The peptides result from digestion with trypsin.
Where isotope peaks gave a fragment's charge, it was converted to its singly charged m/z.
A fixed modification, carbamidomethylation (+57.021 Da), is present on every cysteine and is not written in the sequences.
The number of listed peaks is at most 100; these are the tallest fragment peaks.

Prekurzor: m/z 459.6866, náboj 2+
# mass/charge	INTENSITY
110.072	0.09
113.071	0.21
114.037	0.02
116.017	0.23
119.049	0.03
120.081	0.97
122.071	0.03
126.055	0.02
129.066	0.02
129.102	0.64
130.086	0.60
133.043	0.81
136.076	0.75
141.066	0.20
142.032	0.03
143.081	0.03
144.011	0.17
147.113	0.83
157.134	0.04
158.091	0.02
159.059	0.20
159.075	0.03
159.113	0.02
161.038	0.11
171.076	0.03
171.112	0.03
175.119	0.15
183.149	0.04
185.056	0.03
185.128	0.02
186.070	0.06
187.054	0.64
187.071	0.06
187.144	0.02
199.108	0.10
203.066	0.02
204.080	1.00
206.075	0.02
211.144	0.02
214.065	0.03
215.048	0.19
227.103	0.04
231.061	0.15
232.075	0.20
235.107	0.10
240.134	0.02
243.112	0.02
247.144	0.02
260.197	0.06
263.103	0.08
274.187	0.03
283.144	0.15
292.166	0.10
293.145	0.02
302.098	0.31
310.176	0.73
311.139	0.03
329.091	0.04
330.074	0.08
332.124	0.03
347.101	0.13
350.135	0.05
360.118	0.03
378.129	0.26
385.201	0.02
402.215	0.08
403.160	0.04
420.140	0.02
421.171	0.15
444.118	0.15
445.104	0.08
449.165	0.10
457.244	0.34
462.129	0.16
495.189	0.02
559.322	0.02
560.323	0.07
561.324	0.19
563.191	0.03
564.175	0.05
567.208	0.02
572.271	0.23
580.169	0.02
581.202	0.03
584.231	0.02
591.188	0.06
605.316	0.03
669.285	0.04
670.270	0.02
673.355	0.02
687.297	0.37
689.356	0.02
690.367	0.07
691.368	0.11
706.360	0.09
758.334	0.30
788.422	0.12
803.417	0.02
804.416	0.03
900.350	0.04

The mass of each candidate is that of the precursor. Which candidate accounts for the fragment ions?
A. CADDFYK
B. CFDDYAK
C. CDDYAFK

(A)
Matching the b and y ions to the spectrum gives 9 for A, 2 for B and 2 for C.

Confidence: confident
Ions assigned: imm. F (120.081); y1-H2O+ (129.102); y1-NH3+ (130.086); a1+ (133.043); imm. Y (136.076); y1+ (147.113); internal-AD-CO (159.075); internal-AD (187.071); internal-DD-CO (203.066); a2+ (204.080); b2-H2O+ (214.065); internal-DD (231.061); b2+ (232.075); internal-DF-CO (235.107); internal-DF (263.103); internal-FY-CO (283.144); y2-H2O+ (292.166); internal-ADD (302.098); y2+ (310.176); internal-FY (311.139); b3-H2O+ (329.091); b3+ (347.101); internal-DDF (378.129); b4-H2O+ (444.118); internal-ADDF (449.165); y3+ (457.244); b4+ (462.129); y4+ (572.271); b5-H2O+ (591.188); y5-H2O+ (669.285); y5-NH3+ (670.270); y5+ (687.297); y6+ (758.334)